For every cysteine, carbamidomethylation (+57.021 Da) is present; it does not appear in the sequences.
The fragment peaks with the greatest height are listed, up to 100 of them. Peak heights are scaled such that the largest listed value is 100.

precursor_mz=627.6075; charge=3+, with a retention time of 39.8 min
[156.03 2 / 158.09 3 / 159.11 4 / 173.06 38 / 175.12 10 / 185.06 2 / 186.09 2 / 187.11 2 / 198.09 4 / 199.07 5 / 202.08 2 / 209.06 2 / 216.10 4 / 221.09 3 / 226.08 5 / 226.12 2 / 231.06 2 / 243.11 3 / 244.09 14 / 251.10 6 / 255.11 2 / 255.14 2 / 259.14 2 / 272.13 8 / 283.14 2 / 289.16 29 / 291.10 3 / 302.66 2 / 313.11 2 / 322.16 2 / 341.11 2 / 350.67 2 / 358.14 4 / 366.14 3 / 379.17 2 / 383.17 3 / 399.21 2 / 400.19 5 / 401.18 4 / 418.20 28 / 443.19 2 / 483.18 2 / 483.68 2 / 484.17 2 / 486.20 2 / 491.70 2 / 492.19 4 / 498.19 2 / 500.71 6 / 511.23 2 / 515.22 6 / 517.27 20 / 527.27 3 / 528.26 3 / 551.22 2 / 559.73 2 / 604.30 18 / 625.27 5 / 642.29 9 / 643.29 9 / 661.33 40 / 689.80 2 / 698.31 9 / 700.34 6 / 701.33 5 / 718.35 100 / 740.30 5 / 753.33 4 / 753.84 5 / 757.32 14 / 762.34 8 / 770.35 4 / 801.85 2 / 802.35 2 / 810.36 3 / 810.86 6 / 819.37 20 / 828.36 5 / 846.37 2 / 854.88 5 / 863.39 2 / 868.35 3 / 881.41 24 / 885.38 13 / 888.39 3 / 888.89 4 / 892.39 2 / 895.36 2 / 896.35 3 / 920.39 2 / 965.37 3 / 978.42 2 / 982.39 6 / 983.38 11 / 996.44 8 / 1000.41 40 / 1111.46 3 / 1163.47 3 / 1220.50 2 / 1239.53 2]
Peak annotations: y1 at 175.12, y2 at 289.16, y3 at 418.20, y4 at 517.27, y4 2+ at 259.14, y5 at 604.30, y5 2+ at 302.66, y6 at 661.33, y7 at 718.35, y8 at 881.41, y9 at 996.44, y10 at 1111.46, y11 at 1239.53, y12 2+ at 698.31, y13 2+ at 762.34, y14 2+ at 819.37, y15 2+ at 854.88, b2 at 173.06, b3 at 244.09, b4 at 358.14, b5 at 486.20, b6 at 642.29, b7 at 770.35, b8 at 885.38, b8 2+ at 443.19, b9 at 1000.41, b9 2+ at 500.71, b10 at 1163.47, b11 at 1220.50, y1-NH3 at 158.09, y2-NH3 at 272.13, y3-H2O at 400.19, y3-NH3 at 401.18, y6-H2O 2+ at 322.16, y7-H2O at 700.34, y7-NH3 at 701.33, y7-H2O 2+ at 350.67, y9-H2O at 978.42, y12-NH3 2+ at 689.80, y13-NH3 2+ at 753.84, y14-H2O 2+ at 810.36, y14-NH3 2+ at 810.86, y15-NH3 2+ at 846.37, b3-H2O at 226.08, b4-NH3 at 341.11, b6-NH3 at 625.27, b8-NH3 at 868.35, b9-H2O at 982.39, b9-NH3 at 983.38, b9-H2O 2+ at 491.70, b9-NH3 2+ at 492.19, a3 at 216.10, internal-SV-CO at 159.11, internal-AN at 186.09, internal-SV at 187.11, internal-GGS at 202.08, internal-YG at 221.09, internal-DD at 231.06, internal-NQ at 243.11, internal-NQR at 399.21, internal-RQDD at 515.22, internal-NQRQ at 527.27
Candidate sequences:
#1 DGANQRQDDYGGSVENR (0.99)
Elemental formula: C73H113N27O32
Monoisotopic mass: 1879.8045 Da
Precursor error: -2.0 ppm
Intensity explained: 83%
Cleavages seen: 15 of 16
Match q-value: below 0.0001
Protein: NADH-dependent flavin oxidoreductase, Oye family (SPO2615, Q5LQ81)
Organism: Ruegeria pomeroyi
Observed mass: 1879.801 Da

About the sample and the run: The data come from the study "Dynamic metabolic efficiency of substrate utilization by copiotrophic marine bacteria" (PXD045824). Species in the dataset: Alteromonas macleodii and Ruegeria pomeroyi DSS-3. Proteins were proteolysed with trypsin. These spectra were measured on Orbitrap Fusion.